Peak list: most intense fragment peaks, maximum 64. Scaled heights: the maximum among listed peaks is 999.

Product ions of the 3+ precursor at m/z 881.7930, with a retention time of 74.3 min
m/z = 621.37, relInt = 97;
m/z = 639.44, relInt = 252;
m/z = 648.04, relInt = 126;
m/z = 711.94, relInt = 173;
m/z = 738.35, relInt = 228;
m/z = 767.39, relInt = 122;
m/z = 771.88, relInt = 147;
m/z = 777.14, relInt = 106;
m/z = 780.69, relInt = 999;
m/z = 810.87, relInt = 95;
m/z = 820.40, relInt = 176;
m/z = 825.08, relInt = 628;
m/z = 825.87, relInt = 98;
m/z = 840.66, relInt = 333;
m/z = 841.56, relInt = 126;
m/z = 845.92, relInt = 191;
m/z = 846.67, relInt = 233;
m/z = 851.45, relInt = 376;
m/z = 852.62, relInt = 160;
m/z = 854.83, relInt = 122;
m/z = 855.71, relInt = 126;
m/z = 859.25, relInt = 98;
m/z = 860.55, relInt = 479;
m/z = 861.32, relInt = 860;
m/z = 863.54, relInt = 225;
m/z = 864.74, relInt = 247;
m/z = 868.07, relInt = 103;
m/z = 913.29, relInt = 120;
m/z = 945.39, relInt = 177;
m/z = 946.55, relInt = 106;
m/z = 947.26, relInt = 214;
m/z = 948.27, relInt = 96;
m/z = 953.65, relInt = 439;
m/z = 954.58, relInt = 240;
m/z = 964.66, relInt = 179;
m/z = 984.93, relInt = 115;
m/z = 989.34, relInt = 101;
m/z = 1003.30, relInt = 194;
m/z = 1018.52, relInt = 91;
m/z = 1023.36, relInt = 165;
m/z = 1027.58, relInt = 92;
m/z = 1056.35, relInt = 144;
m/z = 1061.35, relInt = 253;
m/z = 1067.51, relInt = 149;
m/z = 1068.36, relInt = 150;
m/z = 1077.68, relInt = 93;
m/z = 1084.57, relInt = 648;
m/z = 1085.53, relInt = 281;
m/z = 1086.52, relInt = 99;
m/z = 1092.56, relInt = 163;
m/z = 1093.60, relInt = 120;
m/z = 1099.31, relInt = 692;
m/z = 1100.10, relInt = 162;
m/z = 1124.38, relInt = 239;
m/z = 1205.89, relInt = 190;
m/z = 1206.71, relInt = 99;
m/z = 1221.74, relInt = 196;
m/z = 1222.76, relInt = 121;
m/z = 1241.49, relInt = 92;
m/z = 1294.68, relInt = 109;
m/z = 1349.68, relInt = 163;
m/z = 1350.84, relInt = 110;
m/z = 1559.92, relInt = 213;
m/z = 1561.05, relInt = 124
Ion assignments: y(5) 639.44 | y(6) 738.35 | y(7) 851.45 | y(8) 964.66 | y(9) 1092.56 | y(10) 1221.74 | y(11) 1349.68 | y(13) 1559.92 | y(13) 2+ 780.69 | y(14) 2+ 845.92 | b(9) 1084.57 | b(11) 1294.68 | b(11) 2+ 648.04 | b(12) 2+ 711.94 | b(14) 2+ 840.66 | b(17) 2+ 1003.30 | b(19) 2+ 1124.38 | b(20) 2+ 1205.89 | y(5)-H2O 621.37 | b(16) 2+ or b(8) 953.65 | b(18) 2+ or b(9)-NH3 1067.51 | y(7) iso1 852.62 | b(9) iso1 1085.53 | y(9) iso1 1093.60 | y(10) iso1 1222.76 | y(11) iso1 1350.84 | y(13) iso1 1561.05
Possible sequences:
  LPDRDDIQMPIQEQLIVELYSK, confident, 99%
Mods: none
Chemical formula: C117H191N29O38S
Theoretical neutral mass: 2642.3626 Da
Error: -2.0 ppm
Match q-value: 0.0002
Neutral mass: 2642.357 Da

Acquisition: Sample details: run type: fraction series; organism: Methanosaeta and Candidatus Velamenicoccus archaeovorus (enrichment culture); material: cells; medium: methanogenic medium with limonene as carbon source; extract: 10 000 S pellet (10kS cells); fraction: gel slice 01. Digestion was done with trypsin. Acquisition details: instrument LTQ Orbitrap Velos, fragmentation CID. The fragment scans are low resolution (about ±0.5 m/z).